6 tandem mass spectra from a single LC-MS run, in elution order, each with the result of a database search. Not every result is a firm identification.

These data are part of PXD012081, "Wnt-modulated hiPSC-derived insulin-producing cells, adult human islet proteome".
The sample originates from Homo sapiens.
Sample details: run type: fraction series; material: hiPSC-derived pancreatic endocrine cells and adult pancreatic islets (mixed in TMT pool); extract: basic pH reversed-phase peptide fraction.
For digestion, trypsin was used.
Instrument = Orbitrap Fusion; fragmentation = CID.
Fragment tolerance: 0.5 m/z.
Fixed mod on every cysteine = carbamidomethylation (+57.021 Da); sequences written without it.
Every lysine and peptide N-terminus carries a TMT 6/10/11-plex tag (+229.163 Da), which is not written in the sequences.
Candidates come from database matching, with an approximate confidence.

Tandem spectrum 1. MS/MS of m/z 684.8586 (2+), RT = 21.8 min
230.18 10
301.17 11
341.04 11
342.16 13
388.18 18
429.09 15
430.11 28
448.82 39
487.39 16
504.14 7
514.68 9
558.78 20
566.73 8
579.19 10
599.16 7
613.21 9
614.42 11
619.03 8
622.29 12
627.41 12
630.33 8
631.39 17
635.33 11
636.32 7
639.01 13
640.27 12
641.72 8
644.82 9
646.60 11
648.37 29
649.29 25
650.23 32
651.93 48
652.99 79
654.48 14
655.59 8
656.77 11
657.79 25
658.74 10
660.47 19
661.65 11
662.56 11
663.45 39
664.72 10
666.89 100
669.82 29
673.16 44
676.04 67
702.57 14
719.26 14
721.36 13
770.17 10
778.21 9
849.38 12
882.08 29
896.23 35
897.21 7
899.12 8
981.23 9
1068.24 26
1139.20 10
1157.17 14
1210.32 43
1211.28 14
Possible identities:
#1 ASVYAGAGGSGSR (near certain)
Protein match: Keratin, type I cytoskeletal 18 (KRT18, P05783)
Matched peaks:
| m/z | ion |
|---|---|
| 648.37 | y8 |
| 719.26 | y9 |
| 882.08 | y10 |
| 981.23 | y11 |
| 1068.24 | y12 |
| 301.17 | b1 |
| 388.18 | b2 |
| 487.39 | b3 |
| 650.23 | b4 |
| 721.36 | b5 |
| 778.21 | b6 |
| 849.38 | b7 |
| 622.29 | a4 |
| 676.04 | precursor-H2O²⁺ |

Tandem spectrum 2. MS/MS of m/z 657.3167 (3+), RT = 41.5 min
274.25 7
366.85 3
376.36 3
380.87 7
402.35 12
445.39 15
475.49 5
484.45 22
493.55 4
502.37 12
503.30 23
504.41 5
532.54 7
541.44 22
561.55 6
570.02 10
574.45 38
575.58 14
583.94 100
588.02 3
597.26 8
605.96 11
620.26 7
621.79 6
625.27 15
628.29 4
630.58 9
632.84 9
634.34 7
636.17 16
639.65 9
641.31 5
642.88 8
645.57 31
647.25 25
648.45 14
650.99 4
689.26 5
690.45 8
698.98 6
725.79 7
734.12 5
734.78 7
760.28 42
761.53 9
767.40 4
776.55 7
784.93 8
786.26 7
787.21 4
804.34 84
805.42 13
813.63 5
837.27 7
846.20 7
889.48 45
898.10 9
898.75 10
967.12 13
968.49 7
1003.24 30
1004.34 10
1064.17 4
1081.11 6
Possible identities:
#1 TGSGDIENYN(+0.98)DATQVR (very likely)
Matched peaks:
| m/z | ion |
|---|---|
| 274.25 | y2 |
| 402.35 | y3 |
| 503.30 | y4 |
| 574.45 | y5 |
| 689.26 | y6 |
| 804.34 | y7 |
| 484.45 | y8²⁺ |
| 541.44 | y9²⁺ |
| 605.96 | y10²⁺ |
| 647.25 | b5 |
| 760.28 | b6 |
| 889.48 | b7 |
| 445.39 | b7²⁺ |
| 1003.24 | b8 |
| 502.37 | b8²⁺ |
| 583.94 | b9²⁺ |
| 641.31 | b10²⁺ |
| 698.98 | b11²⁺ |
| 784.93 | b13²⁺ |
| 898.75 | b15²⁺ |
| 786.26 | y7-H2O |
| 504.41 | y4 iso1 |
| 575.58 | y5 iso1 |
| 648.45 | b5 iso1 |
| 787.21 | y7-H2O iso1 |
| 805.42 | y7 iso1 |
| 1004.34 | b8 iso1 |

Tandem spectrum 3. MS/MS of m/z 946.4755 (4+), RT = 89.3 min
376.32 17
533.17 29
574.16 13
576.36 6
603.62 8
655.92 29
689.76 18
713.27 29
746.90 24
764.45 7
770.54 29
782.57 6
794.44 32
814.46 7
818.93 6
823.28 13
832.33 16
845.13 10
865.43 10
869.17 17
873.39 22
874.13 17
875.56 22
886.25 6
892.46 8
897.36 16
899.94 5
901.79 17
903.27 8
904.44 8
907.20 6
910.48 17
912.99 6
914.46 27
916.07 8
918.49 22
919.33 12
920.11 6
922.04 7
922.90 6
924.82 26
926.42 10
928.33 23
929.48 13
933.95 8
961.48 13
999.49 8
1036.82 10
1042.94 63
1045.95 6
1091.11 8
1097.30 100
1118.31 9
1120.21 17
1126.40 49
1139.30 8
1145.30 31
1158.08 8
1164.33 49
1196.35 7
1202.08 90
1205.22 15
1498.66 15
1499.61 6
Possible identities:
#1 KSPATPQAKPDGVTATAADEEEDEYSGGLC isolated at M+1 (likely)
Matched peaks:
| m/z | ion |
|---|---|
| 933.95 | b12²⁺ |
| 713.27 | b15³⁺ |
| 746.90 | b16³⁺ |
| 770.54 | b17³⁺ |
| 794.44 | b18³⁺ |
| 875.56 | b20³⁺ |
| 1042.94 | b24³⁺ |
| 1097.30 | b25³⁺ |
| 1126.40 | b26³⁺ |
| 1145.30 | b27³⁺ |
| 1164.33 | b28³⁺ |
| 1202.08 | b29³⁺ |

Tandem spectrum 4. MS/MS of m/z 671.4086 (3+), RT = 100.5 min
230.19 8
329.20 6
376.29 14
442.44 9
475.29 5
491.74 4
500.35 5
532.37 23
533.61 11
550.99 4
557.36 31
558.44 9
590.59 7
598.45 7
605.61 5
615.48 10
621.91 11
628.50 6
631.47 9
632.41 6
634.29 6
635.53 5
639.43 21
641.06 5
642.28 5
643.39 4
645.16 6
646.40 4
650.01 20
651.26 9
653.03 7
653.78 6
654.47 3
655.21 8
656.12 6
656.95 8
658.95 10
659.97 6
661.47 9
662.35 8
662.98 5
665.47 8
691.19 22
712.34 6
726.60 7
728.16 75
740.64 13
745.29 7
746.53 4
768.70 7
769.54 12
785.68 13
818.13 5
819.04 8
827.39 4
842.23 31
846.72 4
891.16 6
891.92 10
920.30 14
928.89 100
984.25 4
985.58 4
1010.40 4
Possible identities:
#1 VLDAVRGSPAANVGVK isolated at M+1 (very likely)
Protein match: Transthyretin (TTR, O46375)
Matched peaks:
| m/z | ion |
|---|---|
| 376.29 | y1 |
| 475.29 | y2 |
| 532.37 | y3 |
| 631.47 | y4 |
| 728.16 | y13²⁺ |
| 785.68 | y14²⁺ |
| 842.23 | y15²⁺ |
| 329.20 | b1 |
| 557.36 | b3 |
| 628.50 | b4 |
| 598.45 | b10²⁺ |
| 691.19 | b12²⁺ |
| 740.64 | b13²⁺ |
| 442.44 | b6²⁺ or b2 |
| 665.47 | precursor-H2O³⁺ |
| 558.44 | b3 iso1 |

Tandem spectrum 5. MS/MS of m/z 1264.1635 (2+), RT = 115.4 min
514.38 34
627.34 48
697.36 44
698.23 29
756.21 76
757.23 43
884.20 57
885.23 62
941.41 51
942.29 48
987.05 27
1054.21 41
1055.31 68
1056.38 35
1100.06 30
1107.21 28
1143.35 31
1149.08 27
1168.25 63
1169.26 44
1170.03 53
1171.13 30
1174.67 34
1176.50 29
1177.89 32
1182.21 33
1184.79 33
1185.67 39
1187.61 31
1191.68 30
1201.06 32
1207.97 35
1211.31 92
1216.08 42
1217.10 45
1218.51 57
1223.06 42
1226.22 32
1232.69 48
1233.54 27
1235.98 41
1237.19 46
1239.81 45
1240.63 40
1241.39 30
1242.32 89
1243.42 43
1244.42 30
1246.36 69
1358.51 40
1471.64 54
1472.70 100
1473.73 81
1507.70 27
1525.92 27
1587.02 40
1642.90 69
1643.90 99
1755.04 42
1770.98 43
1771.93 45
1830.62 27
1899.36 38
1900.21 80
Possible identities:
#1 HFIEQGINVCLCQSYAK isolated at M+2 (toss-up)
#2 HFIEQGINVCLCQ(+0.98)SYAK isolated at M+1 (toss-up)
The 1 Da shift has two readings: isotope or deamidation.
Protein match: Aspartate aminotransferase, mitochondrial (GOT2, P00505)
Matched peaks under the best match:
| m/z | ion |
|---|---|
| 697.36 | y4 |
| 1471.64 | y10 |
| 885.23 | y13²⁺ |
| 514.38 | b2 |
| 627.34 | b3 |
| 756.21 | b4 |
| 884.20 | b5 |
| 941.41 | b6 |
| 757.23 | b4 iso1 |

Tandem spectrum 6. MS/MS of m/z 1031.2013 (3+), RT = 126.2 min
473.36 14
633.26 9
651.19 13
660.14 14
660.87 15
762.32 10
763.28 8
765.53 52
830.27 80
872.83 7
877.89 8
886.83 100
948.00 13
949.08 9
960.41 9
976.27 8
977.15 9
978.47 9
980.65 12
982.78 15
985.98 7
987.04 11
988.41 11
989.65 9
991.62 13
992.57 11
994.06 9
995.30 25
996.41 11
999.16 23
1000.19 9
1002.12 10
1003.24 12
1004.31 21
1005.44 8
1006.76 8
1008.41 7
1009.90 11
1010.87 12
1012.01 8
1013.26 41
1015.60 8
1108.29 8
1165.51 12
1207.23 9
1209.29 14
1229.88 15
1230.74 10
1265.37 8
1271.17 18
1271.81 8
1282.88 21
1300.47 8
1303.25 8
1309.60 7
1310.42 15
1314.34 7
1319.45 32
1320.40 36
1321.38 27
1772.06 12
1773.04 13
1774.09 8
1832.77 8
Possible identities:
#1 IKESEGVVNDELPNCWECPK isolated at M+1 (very likely)
Protein match: Lysine-specific demethylase 2B (KDM2B, Q8NHM5)
Matched peaks:
| m/z | ion |
|---|---|
| 473.36 | y2 |
| 633.26 | y3 |
| 762.32 | y4 |
| 1108.29 | y6 |
| 1319.45 | y8 |
| 995.30 | y14²⁺ |
| 651.19 | b8²⁺ |
| 765.53 | b10²⁺ |
| 830.27 | b11²⁺ |
| 1772.06 | b12 |
| 886.83 | b12²⁺ |
| 1165.51 | b16²⁺ |
| 1229.88 | b17²⁺ |
| 1309.60 | b18²⁺ |
| 985.98 | y14-H2O²⁺ |
| 1773.04 | b12 iso1 |